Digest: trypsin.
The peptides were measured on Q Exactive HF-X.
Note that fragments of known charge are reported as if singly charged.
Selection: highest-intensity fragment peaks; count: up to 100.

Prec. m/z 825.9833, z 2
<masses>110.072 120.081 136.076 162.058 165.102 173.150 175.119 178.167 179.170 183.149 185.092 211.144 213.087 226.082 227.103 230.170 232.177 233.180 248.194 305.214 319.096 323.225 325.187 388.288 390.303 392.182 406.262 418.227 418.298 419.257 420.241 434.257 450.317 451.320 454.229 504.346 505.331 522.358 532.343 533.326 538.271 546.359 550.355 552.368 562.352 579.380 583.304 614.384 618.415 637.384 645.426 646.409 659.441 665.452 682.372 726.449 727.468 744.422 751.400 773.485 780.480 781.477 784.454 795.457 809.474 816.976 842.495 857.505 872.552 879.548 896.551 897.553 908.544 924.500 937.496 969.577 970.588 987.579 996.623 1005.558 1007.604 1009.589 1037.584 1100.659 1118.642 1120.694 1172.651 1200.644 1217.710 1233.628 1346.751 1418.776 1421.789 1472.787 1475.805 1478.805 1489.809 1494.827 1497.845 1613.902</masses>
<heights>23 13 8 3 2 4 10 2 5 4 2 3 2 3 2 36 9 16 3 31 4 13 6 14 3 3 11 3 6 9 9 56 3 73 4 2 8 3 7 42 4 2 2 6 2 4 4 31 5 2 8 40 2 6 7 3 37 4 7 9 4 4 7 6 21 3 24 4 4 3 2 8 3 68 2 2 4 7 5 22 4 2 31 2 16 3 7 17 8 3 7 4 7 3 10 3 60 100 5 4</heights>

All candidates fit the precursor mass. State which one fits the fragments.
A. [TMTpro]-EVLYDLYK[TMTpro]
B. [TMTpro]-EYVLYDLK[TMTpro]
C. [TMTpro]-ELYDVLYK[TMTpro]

(A)
Matched b and y ions per candidate: 14 for A, 6 for B and 8 for C.

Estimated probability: 0.99
Assignments: {"immonium Y": 136.076, "whole tag": 305.214, "internal LYD": 392.182, "a1+": 406.262, "b1+": 434.257, "y1+": 451.320, "a2+": 505.331, "b2+": 533.326, "y2+": 614.384, "a3+": 618.415, "b3+": 646.409, "y3+": 727.468, "a4+": 781.477, "b4+": 809.474, "precursor-H2O++": 816.976, "y4+": 842.495, "b5+": 924.500, "y5+": 1005.558, "a6+": 1009.589, "b6+": 1037.584, "y6+": 1118.642, "a7+": 1172.651, "b7+": 1200.644, "y7+": 1217.710}